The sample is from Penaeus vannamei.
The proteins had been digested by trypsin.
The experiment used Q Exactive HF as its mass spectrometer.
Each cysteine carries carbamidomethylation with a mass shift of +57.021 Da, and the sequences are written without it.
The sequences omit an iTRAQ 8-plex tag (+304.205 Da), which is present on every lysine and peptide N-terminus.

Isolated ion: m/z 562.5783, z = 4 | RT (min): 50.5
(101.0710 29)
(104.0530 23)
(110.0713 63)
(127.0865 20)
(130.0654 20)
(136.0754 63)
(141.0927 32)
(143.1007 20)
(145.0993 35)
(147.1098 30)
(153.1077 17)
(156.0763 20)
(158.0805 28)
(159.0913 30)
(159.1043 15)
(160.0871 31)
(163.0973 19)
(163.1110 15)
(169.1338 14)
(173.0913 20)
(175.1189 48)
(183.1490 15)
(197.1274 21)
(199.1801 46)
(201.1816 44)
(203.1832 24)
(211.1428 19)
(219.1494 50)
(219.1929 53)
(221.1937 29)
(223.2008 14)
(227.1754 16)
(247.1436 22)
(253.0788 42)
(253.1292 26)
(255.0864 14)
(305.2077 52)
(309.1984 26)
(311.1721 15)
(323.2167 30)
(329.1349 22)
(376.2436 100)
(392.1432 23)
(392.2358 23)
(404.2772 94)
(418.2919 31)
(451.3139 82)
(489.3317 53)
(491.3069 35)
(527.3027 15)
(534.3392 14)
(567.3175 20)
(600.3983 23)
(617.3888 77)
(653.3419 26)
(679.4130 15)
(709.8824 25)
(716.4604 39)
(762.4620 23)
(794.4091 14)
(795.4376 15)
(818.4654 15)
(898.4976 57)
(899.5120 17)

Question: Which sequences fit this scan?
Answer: AIQVILGDAHVM(+15.99)EVK
Est. probability: 0.99
Alternative assignments: -

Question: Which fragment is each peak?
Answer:
y1: 451.3139
y7^2+: 567.3175
y9^2+: 653.3419
y10^2+: 709.8824
b1: 376.2436
b2: 489.3317
b3: 617.3888
b4: 716.4604
y4-64: 762.4620
Q immonium: 101.0710
M immonium: 104.0530
H immonium: 110.0713

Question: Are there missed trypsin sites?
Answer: No.

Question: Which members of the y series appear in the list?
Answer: y1, y7, y9 and y10.

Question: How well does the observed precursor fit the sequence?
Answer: Since the calculated m/z is 562.5802, the error works out to -3.4 ppm.